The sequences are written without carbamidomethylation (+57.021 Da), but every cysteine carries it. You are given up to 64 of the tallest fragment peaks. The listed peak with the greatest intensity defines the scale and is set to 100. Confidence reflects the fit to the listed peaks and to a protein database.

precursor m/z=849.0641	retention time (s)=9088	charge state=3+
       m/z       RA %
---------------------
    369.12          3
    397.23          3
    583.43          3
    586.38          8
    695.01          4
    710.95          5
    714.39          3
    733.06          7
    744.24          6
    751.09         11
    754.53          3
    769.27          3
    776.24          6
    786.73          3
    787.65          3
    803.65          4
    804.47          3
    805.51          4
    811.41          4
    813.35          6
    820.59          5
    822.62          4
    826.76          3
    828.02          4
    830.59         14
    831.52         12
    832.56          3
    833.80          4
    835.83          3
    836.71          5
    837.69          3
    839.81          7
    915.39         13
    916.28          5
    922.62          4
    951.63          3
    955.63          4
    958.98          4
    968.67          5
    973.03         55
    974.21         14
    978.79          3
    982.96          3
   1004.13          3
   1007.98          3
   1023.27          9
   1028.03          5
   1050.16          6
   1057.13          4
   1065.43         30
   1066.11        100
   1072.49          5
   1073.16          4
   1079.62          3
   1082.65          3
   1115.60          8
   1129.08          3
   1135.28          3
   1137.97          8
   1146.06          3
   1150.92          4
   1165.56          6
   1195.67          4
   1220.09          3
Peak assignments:
695.01: y_12++
915.39: y_16++
973.03: y_17++
1066.11: y_18++
1115.60: y_19++
Best match: EDAVWDLTQVFADFAEGDFHPK(+8.01) (prob. 0.90)
PTMs: a heavy SILAC label on K22
Molecular formula: C111[13C]6H161N25[15N]2O37
Explained intensity: 37%
Bond coverage: 5 of 21
Taxon: Staphylococcus aureus
Residues whose order the peaks leave open: E1-A3, L7-V10, F11-K22

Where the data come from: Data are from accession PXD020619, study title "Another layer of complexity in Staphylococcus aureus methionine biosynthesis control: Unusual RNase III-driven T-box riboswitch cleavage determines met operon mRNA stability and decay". Source species: Staphylococcus aureus subsp. aureus str. Newman. Proteolysis was carried out with trypsin. Ions fragmented via CID. Fragment tolerance: 0.5 m/z.